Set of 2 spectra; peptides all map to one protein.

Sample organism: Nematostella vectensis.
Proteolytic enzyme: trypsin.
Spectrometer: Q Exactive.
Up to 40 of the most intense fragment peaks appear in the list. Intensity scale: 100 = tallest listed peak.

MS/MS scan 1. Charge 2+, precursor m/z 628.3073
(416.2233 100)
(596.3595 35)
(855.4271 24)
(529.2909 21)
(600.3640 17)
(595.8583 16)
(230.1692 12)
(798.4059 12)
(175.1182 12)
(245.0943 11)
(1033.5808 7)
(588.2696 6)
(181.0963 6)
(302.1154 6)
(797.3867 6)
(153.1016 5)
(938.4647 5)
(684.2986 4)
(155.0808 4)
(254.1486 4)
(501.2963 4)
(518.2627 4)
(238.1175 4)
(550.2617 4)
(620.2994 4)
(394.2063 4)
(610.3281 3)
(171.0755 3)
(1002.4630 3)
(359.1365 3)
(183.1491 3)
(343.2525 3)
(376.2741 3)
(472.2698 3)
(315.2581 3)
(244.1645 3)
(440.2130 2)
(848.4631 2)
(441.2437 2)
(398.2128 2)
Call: VGPM[Oxidation]GPIGDPGSR, probability 99%
Interpreted peaks: internal GP (155.0808), y1 (175.1182), internal PM[Oxidation] (245.0943), b3 (254.1486), internal GPM[Oxidation] (302.1154), internal GPM[Oxidation]G (359.1365), b5-CH4SO (394.2063), y4-H2O (398.2128), y4 (416.2233), y11-CH4SO++ (518.2627), y11++ (550.2617), y6 (588.2696), y8 (798.4059), y9 (855.4271), y10-CH4SO (938.4647), y10 (1002.4630)

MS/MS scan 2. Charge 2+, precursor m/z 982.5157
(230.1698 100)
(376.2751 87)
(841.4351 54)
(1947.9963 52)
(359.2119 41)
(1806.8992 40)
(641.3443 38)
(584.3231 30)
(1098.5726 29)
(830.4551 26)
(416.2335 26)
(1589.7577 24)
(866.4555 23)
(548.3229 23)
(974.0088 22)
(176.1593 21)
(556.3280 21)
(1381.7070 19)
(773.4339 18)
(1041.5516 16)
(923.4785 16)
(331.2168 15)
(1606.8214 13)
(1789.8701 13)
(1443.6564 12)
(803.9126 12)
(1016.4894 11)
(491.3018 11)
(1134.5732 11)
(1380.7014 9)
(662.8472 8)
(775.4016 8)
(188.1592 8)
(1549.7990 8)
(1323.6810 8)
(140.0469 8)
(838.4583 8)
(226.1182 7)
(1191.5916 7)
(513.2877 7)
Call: [TMT6plex]-Q[Deamidated]GPAGPQGPNGPQGDK[TMT6plex], probability 99%
Interpreted peaks: internal PQ (226.1182), intact tag (230.1698), a1 (331.2168), b1 (359.2119), y1 (376.2751), b2 (416.2335), y2 (491.3018), b3 (513.2877), y3 (548.3229), a4 (556.3280), b4 (584.3231), b5 (641.3443), y5 (773.4339), y6 (830.4551), a7 (838.4583), b7 (866.4555), b8 (923.4785), precursor-NH3++ (974.0088), y8 (1041.5516), y9 (1098.5726), b10 (1134.5732), b11 (1191.5916), y11 (1323.6810), y12 (1380.7014)

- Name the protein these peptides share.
  Uncharacterized protein (NEMVEDRAFT_v1g204742, A7S046).

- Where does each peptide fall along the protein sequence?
  VGPMGPIGDPGSR (431-443), QGPAGPQGPNGPQGDK (1056-1071).

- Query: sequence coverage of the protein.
  The peptides include 29 of the 1400 residues of the protein (2%).